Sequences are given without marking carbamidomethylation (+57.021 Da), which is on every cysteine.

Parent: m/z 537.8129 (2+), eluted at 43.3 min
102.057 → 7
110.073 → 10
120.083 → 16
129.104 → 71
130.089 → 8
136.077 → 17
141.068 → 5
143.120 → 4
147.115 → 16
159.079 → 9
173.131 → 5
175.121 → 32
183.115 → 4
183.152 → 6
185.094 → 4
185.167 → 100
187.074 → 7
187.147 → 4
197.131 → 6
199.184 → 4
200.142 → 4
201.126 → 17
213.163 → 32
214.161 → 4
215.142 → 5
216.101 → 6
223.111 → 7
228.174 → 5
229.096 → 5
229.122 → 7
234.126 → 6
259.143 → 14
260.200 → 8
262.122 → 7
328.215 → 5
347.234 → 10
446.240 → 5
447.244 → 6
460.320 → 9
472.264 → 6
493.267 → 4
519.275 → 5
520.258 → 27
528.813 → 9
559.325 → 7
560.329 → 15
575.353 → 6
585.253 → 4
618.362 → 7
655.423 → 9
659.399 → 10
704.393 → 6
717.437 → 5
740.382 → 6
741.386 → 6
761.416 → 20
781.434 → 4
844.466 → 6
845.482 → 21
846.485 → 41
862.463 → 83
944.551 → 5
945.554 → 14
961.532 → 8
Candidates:
#1 LVTGEDLSLK 0.99
PTMs: none
Elemental formula: C47H83N11O17
Monoisotopic mass: 1073.5968 Da
Mass error: +13.4 ppm
Explained intensity: 48%
Backbone bonds with an ion: 9 of 9
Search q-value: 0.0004
Order not fixed by the main ion series: none
Identified fragments:
* 102.057 = imm(E)
* 129.104 = y1-H2O
* 130.089 = y1-NH3
* 147.115 = y1
* 185.167 = a2
* 213.163 = b2
* 260.200 = y2
* 347.234 = y3
* 460.320 = y4
* 472.264 = y9-H2O^2
* 528.813 = precursor-H2O^2
* 575.353 = y5
* 704.393 = y6
* 761.416 = y7
* 862.463 = y8
* 961.532 = y9

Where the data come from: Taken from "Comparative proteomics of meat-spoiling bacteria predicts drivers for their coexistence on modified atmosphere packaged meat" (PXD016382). The sample: material: bacterial cells; medium: meat simulation medium; time: exponential growth phase. Protein digestion was performed with trypsin. Mass spectrometer Q Exactive HF-X, fragmentation HCD.